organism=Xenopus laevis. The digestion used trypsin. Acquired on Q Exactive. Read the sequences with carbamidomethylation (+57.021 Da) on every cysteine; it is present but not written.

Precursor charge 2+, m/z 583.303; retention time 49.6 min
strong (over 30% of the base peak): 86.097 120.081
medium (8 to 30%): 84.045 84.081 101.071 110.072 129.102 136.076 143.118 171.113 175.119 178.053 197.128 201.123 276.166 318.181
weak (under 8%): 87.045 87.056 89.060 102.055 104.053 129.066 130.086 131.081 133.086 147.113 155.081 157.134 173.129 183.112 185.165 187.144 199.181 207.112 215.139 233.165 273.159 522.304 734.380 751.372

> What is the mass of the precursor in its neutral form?
1164.591 Da, i.e. (m/z − 1.00728) × 2.

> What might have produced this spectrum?
LGFPGGFVDTR (0.99)

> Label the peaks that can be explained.
175.119: y1, 276.166: y2, 751.372: y7, 171.113: b2, 318.181: b3, 143.118: a2, 155.081: internal PG, 86.097: Imm-L/I, 120.081: Imm-F

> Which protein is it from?
U8 snoRNA-decapping enzyme (nudt16, Q6TEC1), residues 68 to 78; number of other genes with the same peptide: 1.

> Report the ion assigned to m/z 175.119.
m/z 175.119, ion y1, the last residue (R), charge 1+.

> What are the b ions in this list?
b2 and b3.